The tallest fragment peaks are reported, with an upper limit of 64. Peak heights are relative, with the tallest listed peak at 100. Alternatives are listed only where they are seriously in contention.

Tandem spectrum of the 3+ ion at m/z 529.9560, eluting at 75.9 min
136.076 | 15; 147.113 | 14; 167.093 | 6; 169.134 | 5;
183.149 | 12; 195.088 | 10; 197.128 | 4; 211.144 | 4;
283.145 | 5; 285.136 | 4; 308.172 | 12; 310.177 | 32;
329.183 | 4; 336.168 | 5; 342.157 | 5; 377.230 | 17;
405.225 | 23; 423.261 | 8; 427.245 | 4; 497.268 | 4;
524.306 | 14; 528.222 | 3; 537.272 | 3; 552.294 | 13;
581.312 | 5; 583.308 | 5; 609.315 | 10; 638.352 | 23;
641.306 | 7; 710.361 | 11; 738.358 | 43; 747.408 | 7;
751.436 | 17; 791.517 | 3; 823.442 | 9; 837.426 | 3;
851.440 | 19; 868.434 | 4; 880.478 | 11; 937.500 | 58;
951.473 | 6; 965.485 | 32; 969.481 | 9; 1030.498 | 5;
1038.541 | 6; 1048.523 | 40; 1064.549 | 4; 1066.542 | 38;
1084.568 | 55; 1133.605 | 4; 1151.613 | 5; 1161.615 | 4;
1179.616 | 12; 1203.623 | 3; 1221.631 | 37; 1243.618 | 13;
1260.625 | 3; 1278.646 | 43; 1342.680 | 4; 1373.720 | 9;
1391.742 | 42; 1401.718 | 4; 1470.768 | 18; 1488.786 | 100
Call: VPLGHFGEINTLYK
Probability: 0.99
Chemical formula: C75H114N18O20
Intensity explained: 65%
From protein: Amine oxidase domain-containing protein (g.27989, A0A1B6H337)
Location: 279-292
Measured neutral mass: 1586.846 Da
Stretches of unproven order: none
Interpreted peaks: {"y1": 147.113, "y2": 310.177, "y3": 423.261, "y4": 524.306, "y5": 638.352, "y6": 751.436, "y7": 880.478, "y8": 937.500, "y9": 1084.568, "y10": 1221.631, "y11": 1278.646, "y12": 1391.742, "y13": 1488.786, "b2": 197.128, "b8": 837.426, "b10": 1064.549, "b11^2": 583.308, "y10-H2O": 1203.623, "y12-H2O": 1373.720, "y13-H2O": 1470.768, "a2": 169.134, "internal GH-CO": 167.093, "internal PL-CO": 183.149, "internal GH": 195.088, "internal PL": 211.144, "internal HF": 285.136, "internal LGH": 308.172, "internal INT": 329.183, "internal GHF": 342.157, "internal PLGH": 405.225, "internal PLGHF": 552.294, "internal PLGHFG": 609.315, "imm(Y)": 136.076}

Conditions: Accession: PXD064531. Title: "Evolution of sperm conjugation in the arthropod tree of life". The sample: organism: Cuerna striata; material: spermatostyles (pooled from several males); extract: SDS-PAGE gel slice, in-gel tryptic digest; fraction: gel slice 2. The digest was prepared with trypsin. Source instrument: Orbitrap Fusion Lumos.